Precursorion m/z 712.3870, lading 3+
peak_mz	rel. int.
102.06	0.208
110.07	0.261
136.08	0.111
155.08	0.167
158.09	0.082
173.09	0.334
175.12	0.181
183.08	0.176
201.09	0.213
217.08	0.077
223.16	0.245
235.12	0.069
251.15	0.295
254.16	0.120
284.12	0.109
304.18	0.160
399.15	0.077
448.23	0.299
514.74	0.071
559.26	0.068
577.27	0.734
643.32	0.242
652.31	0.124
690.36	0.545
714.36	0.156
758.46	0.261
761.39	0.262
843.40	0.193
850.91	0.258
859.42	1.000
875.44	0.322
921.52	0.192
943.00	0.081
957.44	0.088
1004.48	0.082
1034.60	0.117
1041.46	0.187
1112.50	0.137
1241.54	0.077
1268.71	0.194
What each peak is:
* 110.07 = imm H
* 136.08 = imm Y
* 158.09 = y1-NH3
* 175.12 = y1
* 223.16 = a2
* 251.15 = b2
* 304.18 = b3-H2O
* 758.46 = y6
* 921.52 = y7
* 943.00 = y16²⁺
* 1034.60 = y8
* 1268.71 = y10
Candidate: HLAPSPTYPHLYPPYLIR [strong, 90%]
Mods: none
Molecular formula: C104H151N25O24
Calculated monoisotopic mass: 2134.1364 Da
Species: Mus musculus
Measured neutral mass: 2134.139 Da
Order not shown by the fragments: H1-L2, A3-Y8, P9-H10, P13-I17
Looks chimeric with: EATDPRPYEAENAIESWR (3+, m/z 712.00): b2 201.09, y3 448.23, y4 577.27, y5 690.36, y6 761.39, y7 875.44, y8 1004.48

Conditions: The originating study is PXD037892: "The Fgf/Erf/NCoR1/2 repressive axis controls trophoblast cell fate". This sample is of Mus musculus origin. Sample conditions: strain: TSGFP trophoblast stem cell line; material: trophoblast stem cells; genotype: Tbl1x-3xFlag overexpression; treatment: PD0325901; dose: 3 µM; extract: anti-FLAG co-immunoprecipitation of nuclear extract, on-bead digest; method: Q Exactive HF. The proteins underwent trypsin digestion. Tandem mass spectra were obtained by HCD.